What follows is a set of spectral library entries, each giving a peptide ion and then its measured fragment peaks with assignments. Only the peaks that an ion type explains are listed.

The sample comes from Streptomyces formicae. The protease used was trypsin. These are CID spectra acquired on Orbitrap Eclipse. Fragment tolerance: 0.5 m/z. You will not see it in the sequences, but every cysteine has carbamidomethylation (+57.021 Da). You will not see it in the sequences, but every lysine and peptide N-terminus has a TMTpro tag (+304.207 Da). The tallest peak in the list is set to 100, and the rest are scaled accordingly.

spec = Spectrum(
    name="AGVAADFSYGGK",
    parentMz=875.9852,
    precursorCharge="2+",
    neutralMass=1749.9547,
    ions=[(962.53, 100, "y6"), (789.46, 91, "b6"), (1219.60, 57, "y9"), (565.30, 44, "y3"), (1148.61, 42, "y8"), (1375.67, 39, "y11"), (815.43, 38, "y5"), (866.89, 28, "precursor-H2O++"), (1077.55, 27, "y7"), (532.28, 27, "b3"), (603.38, 27, "b4"), (728.39, 26, "y4"), (1023.53, 22, "b8"), (1186.60, 19, "b9"), (376.19, 17, "b1"), (936.52, 17, "b7"), (1243.57, 16, "b10"), (729.37, 16, "y4 iso1"), (508.31, 15, "y2"), (451.31, 15, "y1"), (1168.54, 14, "b9-H2O"), (1300.57, 14, "b11"), (963.47, 13, "y6 iso1"), (674.31, 11, "b5"), (433.28, 11, "b2"), (504.39, 9, "a3"), (790.57, 9, "b6 iso1"), (1220.70, 8, "y9 iso1"), (1318.64, 7, "y10"), (816.46, 6, "y5 iso1"), (1376.70, 6, "y11 iso1"), (1078.62, 5, "y7 iso1"), (1005.46, 5, "b8-H2O"), (1149.57, 5, "y8 iso1")]
)
Confidence: 99%